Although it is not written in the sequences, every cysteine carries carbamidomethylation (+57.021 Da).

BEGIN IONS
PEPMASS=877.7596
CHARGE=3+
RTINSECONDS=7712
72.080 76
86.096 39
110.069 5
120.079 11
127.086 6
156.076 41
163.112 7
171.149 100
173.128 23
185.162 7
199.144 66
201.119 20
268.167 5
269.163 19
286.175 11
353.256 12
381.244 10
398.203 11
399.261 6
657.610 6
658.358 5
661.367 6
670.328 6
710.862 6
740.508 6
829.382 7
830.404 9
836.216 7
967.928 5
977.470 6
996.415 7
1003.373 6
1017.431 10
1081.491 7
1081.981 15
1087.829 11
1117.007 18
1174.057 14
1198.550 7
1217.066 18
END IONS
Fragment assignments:
156.076	y1
269.163	y2
398.203	y3
658.358	y5
830.404	y7
977.470	y8
829.382	y14(2+)
1081.491	y18(2+)
1117.007	y19(2+)
1217.066	y21(2+)
199.144	b2
286.175	b3
399.261	b4
268.167	b3-H2O
381.244	b4-H2O
171.149	a2
72.080	immonium V
86.096	immonium L/I
110.069	immonium H
120.079	immonium F
Call: VVSLADIFEHVEGEEFGDFIELH [0.99]
Chemical formula: C121H175N27O39
Mass error: +1.1 ppm
Matched intensity: 72%
Backbone bonds with an ion: 11 of 22
Protein: Uncharacterized protein (HFX_2807, I3R8C0)
Measured neutral mass: 2630.257 Da
Order taken from the database: D6-E9, H10-E15, G17-D18, F19-I20

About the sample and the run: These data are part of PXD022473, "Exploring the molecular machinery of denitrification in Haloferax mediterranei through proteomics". The sample comes from Haloferax mediterranei ATCC 33500. The digest was prepared with trypsin. Note that fragmentation was by CID.